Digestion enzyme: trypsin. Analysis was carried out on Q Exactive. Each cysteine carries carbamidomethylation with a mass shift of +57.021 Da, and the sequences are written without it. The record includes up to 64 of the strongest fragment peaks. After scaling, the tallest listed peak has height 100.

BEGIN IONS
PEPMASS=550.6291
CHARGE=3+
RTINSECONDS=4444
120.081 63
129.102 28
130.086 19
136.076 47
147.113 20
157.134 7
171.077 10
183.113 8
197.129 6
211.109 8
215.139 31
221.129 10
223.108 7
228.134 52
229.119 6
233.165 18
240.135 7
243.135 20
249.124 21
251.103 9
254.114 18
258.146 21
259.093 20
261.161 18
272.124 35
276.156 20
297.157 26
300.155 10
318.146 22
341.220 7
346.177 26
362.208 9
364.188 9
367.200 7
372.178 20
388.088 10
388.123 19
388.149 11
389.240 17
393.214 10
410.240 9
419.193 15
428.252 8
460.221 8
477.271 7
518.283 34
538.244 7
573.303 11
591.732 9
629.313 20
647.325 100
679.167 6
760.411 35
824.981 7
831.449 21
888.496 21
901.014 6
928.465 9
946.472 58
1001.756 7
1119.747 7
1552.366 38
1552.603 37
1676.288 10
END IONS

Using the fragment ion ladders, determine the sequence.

Taking the precursor at m/z 550.6291 with its charge of 3+, we get a neutral mass of 1648.865 Da.

y ions read from the C-terminal end; the starting point is water plus a proton (19.018):
y1 147.113: +128.095 = K
y2 276.156: +129.043 = E
y3 389.240: +113.084 = L/I
y4 518.283: +129.043 = E
y5 647.325: +129.042 = E
y6 760.411: +113.086 = L/I
y7 831.449: +71.038 = A
y8 946.472: +115.023 = D
The whole peptide (MH+) lies 703.40 above the last y ion, matching an unread stretch

Beginning at a proton (1.007), read the b ions from the N-terminus:
b2 228.134: +227.127 = a gap (could be A + R, or L/I + N, or Q + V, in either order)
b3 341.220: +113.086 = L/I
b4 428.252: +87.032 = S

b 428.252 plus y 946.472 differs from the neutral mass plus two protons by 276.16 = a gap (could be L/I + Y, in either order)

Combined: <227.127>LS<276.16>DALEELEK. These steps give only the mass of each gap. Mass does not tell L from I, so L stands for either.

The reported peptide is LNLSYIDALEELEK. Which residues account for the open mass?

LN weighs 227.127, for the gap of 227.127.
YI weighs 276.147, for the gap of 276.16.
Calculated mass 1648.856 Da; observed 1648.865 Da.

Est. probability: 99%
Identified fragments: y1 147.113, y2 276.156, y3 389.240, y4 518.283, y5 647.325, y6 760.411, y7 831.449, y8 946.472, b2 228.134, b3 341.220, b4 428.252, y1-H2O 129.102, y1-NH3 130.086, y2-H2O 258.146, y5-H2O 629.313, y8-H2O 928.465, b2-NH3 211.109, b4-H2O 410.240, b5-H2O 573.303, int. LE-CO 215.139, int. SY-CO 223.108, int. ID 229.119, int. LE 243.135, int. SY 251.103, int. EE 259.093, int. IDA 300.155, int. LSY-H2O 346.177, int. LSY 364.188, int. LEE 372.178, int. LSYI 477.271, immonium Y 136.076